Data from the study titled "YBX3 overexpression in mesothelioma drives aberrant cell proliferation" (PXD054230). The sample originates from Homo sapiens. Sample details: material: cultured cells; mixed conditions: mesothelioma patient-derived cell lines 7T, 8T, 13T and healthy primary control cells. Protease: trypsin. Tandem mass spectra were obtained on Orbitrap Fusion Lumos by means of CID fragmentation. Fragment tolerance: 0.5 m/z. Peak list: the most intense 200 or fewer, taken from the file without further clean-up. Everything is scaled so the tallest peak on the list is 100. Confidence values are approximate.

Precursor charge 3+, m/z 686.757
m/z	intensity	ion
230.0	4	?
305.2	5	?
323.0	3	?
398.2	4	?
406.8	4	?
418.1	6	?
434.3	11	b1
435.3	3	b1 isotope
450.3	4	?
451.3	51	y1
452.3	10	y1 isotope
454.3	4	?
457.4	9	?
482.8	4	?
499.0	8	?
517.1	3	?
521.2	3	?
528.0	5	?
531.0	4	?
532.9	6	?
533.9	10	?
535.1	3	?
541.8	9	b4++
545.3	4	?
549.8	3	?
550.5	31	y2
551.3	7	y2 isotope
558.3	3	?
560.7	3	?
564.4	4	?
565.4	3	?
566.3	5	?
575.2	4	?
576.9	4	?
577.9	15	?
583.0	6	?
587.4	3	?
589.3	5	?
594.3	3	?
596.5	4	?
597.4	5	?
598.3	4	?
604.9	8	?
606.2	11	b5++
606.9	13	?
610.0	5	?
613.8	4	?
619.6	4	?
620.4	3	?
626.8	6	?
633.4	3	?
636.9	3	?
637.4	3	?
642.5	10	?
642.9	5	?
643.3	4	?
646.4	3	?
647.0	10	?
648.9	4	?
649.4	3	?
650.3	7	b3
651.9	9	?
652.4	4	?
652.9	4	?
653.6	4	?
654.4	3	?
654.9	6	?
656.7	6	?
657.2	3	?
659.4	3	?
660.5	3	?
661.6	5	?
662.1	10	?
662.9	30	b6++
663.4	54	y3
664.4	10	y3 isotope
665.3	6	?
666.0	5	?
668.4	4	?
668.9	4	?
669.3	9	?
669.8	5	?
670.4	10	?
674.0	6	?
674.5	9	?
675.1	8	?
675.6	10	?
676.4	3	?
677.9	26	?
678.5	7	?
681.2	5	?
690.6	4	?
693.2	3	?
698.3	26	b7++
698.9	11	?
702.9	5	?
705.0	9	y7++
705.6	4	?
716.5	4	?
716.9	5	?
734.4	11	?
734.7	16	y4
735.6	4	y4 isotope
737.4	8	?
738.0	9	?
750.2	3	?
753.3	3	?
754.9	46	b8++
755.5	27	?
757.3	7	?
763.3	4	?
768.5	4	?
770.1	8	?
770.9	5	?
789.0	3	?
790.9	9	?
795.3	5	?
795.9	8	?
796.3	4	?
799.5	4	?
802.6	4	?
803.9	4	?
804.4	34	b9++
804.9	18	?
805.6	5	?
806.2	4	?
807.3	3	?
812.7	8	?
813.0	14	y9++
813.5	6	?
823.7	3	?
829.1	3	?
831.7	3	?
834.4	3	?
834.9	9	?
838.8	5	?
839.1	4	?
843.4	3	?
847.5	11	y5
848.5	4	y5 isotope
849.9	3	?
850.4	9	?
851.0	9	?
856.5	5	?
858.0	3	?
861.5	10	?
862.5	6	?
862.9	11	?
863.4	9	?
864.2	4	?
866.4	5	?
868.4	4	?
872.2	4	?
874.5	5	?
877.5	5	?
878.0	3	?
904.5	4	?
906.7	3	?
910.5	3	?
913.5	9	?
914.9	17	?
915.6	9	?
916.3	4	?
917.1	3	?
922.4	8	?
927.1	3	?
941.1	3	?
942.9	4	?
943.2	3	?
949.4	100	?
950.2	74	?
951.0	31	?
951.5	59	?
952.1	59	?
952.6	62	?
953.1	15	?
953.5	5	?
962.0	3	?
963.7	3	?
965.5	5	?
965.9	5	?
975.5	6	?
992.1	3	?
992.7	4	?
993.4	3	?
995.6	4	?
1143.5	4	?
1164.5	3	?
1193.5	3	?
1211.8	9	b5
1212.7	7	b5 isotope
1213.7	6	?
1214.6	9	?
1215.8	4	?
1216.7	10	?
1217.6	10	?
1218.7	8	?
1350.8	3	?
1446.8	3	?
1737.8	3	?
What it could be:
1) [TMTpro]-ESEK[TMTpro]ELALVK[TMTpro] | very high
Modifications: a TMTpro tag on the N-terminus, a TMTpro tag on K4 and a TMTpro tag on K10
Formula: C74[13C]21H163N15[15N]6O27
Intensity explained: 24%
Bonds covered: 8 of 9
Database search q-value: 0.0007
Protein's organism: Homo sapiens
Observed mass: 2057.249 Da